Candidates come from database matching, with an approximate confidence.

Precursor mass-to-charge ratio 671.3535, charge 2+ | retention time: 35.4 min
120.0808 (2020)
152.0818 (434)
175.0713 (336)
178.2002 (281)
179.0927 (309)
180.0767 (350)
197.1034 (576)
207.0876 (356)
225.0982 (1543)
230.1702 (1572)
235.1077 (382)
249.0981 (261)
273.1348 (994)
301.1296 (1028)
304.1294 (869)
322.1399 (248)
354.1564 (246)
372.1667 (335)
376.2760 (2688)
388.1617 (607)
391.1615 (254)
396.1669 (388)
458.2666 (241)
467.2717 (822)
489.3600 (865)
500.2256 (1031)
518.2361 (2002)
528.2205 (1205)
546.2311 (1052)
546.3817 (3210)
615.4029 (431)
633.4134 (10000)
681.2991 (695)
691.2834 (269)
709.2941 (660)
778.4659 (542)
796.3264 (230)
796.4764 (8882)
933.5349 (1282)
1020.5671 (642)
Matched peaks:
376.2760 → y1 +K[TMT6plex]
489.3600 → y2 +L
546.3817 → y3 +G
633.4134 → y4 +S
796.4764 → y5 +Y
933.5349 → y6 +H
467.2717 → y6 2+
1020.5671 → y7 +S
175.0713 → b2 +SS
322.1399 → b3 +F
546.2311 → b5 +SH
709.2941 → b6 +Y
796.3264 → b7 +S
615.4029 → y4-H2O
778.4659 → y5-H2O
458.2666 → y6-H2O 2+
304.1294 → b3-H2O
391.1615 → b4-H2O
528.2205 → b5-H2O
691.2834 → b6-H2O
518.2361 → a5
681.2991 → a6
197.1034 → int. SH-CO
207.0876 → int. SH-H2O
225.0982 → int. SH
235.1077 → int. SF
273.1348 → int. HY-CO
301.1296 → int. HY
354.1564 → int. FSH-H2O
372.1667 → int. FSH
388.1617 → int. SHY
120.0808 → immonium F
230.1702 → whole tag
Ranking:
- SSFSHYSGLK[TMT6plex], confident
PTMs: a TMT 6/10/11-plex tag on K10 | Elemental formula: C58[13C]4H93N14[15N]O18 | Calculated monoisotopic mass: 1340.6928 Da | Precursor mass error: -0.2 ppm | Intensity explained: 94% | Protein match: SERPINE1 mRNA-binding protein 1 (Serbp1, Q9CY58) | Location: 202-211 | Observed mass: 1340.692 Da

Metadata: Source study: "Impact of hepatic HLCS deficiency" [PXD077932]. Species of origin: Mus musculus. The sample: run type: fraction series; material: liver; genotype: Hlcs floxed; time: 24 h fasted; tmt mix: eGFP-injected control and iCre-injected Hlcs liver knockout; fraction: 14. Enzymatic digestion was performed using trypsin. Acquired on Orbitrap Fusion Lumos with HCD.